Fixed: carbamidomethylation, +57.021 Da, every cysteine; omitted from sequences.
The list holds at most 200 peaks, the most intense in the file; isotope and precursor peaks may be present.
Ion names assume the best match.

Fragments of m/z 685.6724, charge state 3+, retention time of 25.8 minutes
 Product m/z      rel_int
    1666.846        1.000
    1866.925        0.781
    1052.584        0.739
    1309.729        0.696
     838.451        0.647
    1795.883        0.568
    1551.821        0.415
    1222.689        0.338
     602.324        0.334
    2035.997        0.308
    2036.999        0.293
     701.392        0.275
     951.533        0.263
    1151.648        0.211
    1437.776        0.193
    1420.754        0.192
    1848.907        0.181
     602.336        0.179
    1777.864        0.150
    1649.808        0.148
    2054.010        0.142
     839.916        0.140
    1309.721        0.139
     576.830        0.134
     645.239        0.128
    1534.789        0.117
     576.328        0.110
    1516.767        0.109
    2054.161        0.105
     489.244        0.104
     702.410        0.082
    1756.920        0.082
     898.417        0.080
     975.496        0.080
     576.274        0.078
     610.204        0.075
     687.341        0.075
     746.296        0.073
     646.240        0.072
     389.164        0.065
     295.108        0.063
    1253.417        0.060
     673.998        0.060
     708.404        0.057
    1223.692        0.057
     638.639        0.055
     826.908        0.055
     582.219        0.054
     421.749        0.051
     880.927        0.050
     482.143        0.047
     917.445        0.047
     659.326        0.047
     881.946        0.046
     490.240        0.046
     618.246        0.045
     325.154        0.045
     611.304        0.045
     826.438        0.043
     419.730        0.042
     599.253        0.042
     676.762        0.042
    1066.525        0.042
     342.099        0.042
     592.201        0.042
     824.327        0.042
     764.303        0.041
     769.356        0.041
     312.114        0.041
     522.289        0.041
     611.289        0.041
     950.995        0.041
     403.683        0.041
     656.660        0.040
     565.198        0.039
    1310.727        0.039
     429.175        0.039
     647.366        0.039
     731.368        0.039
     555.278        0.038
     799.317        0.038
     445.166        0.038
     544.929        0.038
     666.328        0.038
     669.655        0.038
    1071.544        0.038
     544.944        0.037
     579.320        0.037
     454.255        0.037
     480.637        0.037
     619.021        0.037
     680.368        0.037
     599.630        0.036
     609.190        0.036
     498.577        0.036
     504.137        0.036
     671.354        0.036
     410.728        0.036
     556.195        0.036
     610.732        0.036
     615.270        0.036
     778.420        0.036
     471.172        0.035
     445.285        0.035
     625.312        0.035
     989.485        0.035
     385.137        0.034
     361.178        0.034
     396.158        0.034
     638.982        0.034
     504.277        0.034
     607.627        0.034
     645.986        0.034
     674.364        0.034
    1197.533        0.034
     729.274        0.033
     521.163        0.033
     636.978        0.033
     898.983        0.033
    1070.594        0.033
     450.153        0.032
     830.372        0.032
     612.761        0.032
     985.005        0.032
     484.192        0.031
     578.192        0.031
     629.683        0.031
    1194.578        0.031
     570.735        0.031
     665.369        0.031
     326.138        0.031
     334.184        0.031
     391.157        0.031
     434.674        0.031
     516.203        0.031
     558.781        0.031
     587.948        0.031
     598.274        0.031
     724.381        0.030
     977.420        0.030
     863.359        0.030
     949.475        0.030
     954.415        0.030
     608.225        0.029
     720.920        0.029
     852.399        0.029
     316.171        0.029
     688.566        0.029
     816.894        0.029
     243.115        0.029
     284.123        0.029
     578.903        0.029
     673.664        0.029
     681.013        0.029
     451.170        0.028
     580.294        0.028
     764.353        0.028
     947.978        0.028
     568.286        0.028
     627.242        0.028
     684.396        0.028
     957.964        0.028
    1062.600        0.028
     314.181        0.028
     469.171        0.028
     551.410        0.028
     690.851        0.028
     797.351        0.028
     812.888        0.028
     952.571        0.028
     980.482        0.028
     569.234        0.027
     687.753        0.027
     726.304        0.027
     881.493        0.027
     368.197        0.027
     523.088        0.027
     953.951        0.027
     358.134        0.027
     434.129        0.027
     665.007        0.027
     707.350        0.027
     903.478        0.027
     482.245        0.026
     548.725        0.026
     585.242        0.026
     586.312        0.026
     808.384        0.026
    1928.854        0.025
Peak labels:
361.178 y3+
489.244 y4+
602.324 y5+
701.392 y6+
838.451 y7+
419.730 y7++
951.533 y8+
1052.584 y9+
1151.648 y10+
576.328 y10++
1222.689 y11+
1309.721 y12+
1437.776 y13+
1551.821 y14+
1666.846 y15+
1795.883 y16+
1866.925 y17+
656.660 y18+++
389.164 b4+
746.296 b7+
410.728 y7-H2O++
1420.754 y13-NH3+
1534.789 y14-NH3+
1649.808 y15-NH3+
1777.864 y16-H2O+
1848.907 y17-H2O+
729.274 b7-NH3+
358.134 internal DNQ
445.166 internal DNQS
576.830 y10++ M+1
1223.692 y11+ M+1
1310.727 y12+ M+1
Candidates: {"STAEDNQSAVTIHVLQGER": "confident, 99%"}
Mods: none
Error: -3.6 ppm
Peptide ends: one end was not made by the enzyme
Residues whose order the peaks leave open: G17-R19

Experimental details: Species listed for the study: Saccharomyces cerevisiae and Escherichia coli str. K-12 substr. W3110. Sample conditions: extract: newly synthesised protein eluate (amino acid-blocked streptavidin beads). The proteins had been digested by trypsin. Instrument used: Bruker Daltonics timsTOF series.